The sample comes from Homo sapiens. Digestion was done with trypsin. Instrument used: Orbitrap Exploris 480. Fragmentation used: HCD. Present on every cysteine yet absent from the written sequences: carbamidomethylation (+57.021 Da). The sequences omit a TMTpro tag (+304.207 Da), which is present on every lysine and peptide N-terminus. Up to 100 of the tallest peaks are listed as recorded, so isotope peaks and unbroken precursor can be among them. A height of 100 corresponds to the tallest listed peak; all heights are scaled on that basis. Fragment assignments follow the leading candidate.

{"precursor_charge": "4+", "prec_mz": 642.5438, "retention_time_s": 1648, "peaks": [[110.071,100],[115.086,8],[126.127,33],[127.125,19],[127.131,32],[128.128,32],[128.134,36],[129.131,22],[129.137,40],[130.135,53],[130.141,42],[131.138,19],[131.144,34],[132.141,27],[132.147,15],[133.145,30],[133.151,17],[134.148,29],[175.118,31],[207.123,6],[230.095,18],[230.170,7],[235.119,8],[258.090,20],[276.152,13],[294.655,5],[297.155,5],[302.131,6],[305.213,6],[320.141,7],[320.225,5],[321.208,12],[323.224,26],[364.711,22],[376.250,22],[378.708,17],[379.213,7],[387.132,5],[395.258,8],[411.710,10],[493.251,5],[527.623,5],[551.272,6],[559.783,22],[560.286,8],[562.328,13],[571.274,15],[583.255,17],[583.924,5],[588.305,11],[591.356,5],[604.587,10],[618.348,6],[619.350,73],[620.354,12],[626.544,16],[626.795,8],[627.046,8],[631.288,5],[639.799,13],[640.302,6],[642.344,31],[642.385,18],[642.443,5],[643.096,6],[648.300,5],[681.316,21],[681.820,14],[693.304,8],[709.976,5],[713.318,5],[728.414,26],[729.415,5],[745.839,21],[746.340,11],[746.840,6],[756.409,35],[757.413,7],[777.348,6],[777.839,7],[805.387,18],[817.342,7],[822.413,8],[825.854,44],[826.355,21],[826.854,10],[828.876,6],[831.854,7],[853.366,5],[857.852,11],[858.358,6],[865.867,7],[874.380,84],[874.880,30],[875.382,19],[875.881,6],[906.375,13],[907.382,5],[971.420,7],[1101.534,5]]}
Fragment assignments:
175.118,y1
588.305,y4
294.655,y4++
822.413,y6
411.710,y6++
559.783,y9++
639.799,y10++
713.318,y11++
777.839,y12++
857.852,y13++
906.375,y14++
604.587,y14+++
376.250,b1
562.328,b2
619.350,b3
756.409,b4
378.708,b4++
571.274,y4-NH3
805.387,y6-NH3
1101.534,y9-NH3
551.272,y9-NH3++
631.288,y10-NH3++
681.316,y11-CH4SO++
745.839,y12-CH4SO++
825.854,y13-CH4SO++
874.380,y14-CH4SO++
591.356,a3
728.414,a4
626.544,precursor-CH4SO++++
207.123,HP-CO internal
230.095,PC-CO internal
235.119,HP internal
258.090,PC internal
297.155,PAQ internal
387.132,PCE internal
648.300,PHPCR internal
110.071,immonium H
305.213,whole tag
126.127,reporter
127.125,reporter
127.131,reporter
128.128,reporter
128.134,reporter
129.131,reporter
129.137,reporter
130.135,reporter
130.141,reporter
131.138,reporter
131.144,reporter
132.141,reporter
132.147,reporter
133.145,reporter
133.151,reporter
134.148,reporter
379.213,b4++ isotope
560.286,y9++ isotope
620.354,b3 isotope
626.795,precursor-CH4SO++++ isotope
627.046,precursor-CH4SO++++ 2nd isotope
640.302,y10++ isotope
681.820,y11-CH4SO++ isotope
729.415,a4 isotope
746.340,y12-CH4SO++ isotope
746.840,y12-CH4SO++ 2nd isotope
757.413,b4 isotope
826.355,y13-CH4SO++ isotope
826.854,y13-CH4SO++ 2nd isotope
858.358,y13++ isotope
874.880,y14-CH4SO++ isotope
875.382,y14-CH4SO++ 2nd isotope
875.881,y14-CH4SO++ 3rd isotope
Peptide: AWGHPCEM[Oxidation]CPAQPHPCRR
Match confidence: very strong
Next best: n/a
Modified residues: oxidation on M8
Error: -2.4 ppm
Share of listed intensity explained: 84%
Bond coverage: 12 of 17
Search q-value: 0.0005
From protein: Fibrillin-1 (FBN1, P35555)
Position in protein: 216-233
Order not shown by the fragments: P10-Q12, P13-H14, P15-R17